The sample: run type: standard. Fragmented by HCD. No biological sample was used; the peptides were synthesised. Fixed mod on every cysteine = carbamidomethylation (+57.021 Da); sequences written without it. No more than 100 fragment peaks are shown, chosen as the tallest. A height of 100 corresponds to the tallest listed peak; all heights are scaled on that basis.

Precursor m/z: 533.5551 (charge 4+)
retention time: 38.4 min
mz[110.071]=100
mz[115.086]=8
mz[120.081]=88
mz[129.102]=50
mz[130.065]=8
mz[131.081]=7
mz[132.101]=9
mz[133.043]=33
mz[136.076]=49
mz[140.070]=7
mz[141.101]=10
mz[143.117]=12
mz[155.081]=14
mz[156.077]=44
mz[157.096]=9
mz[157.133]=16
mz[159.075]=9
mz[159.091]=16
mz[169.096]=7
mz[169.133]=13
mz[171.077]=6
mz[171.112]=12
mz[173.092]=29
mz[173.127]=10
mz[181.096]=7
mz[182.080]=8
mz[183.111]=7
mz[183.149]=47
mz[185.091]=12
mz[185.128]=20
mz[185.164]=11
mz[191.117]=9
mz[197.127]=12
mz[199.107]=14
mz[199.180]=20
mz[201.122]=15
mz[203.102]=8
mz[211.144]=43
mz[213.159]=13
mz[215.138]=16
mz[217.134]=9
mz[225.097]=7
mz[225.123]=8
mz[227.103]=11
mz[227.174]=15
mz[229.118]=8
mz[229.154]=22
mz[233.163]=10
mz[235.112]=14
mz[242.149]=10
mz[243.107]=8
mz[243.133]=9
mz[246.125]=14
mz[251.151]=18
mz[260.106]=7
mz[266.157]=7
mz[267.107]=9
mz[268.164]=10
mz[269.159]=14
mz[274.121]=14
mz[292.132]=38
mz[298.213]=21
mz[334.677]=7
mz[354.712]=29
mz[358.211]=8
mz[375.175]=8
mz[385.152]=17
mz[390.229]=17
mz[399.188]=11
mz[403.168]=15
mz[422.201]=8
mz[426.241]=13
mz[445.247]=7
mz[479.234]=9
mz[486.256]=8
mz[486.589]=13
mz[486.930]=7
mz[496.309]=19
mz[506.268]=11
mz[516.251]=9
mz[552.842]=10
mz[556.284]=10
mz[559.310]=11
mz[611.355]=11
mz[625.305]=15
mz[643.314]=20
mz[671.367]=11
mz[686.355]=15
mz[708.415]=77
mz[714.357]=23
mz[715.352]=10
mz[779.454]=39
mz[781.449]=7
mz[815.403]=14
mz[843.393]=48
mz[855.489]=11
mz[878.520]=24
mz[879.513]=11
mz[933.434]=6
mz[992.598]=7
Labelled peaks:
173.092 → y(2)
426.241 → y(4)
611.355 → y(6)
708.415 → y(7)
354.712 → y(7)++
779.454 → y(8)
390.229 → y(8)++
878.520 → y(9)
496.309 → y(10)++
552.842 → y(11)++
556.284 → b(6)
643.314 → b(7)
714.357 → b(8)
843.393 → b(9)
422.201 → b(9)++
155.081 → y(2)-H2O
269.159 → y(5)-NH3++
625.305 → b(7)-H2O
686.355 → a(8)
815.403 → a(9)
268.164 → internal VAP
298.213 → internal LAL
Suggested sequence: AGRDVGSAELALLVAPGKPRPG
Reliability: confident
Error: +0.2 ppm
Intensity explained: 28%
Measured neutral mass: 2130.191 Da
Order not fixed by the main ion series: A1-G6, L10-A11, G17-K18, P19-R20, P21-G22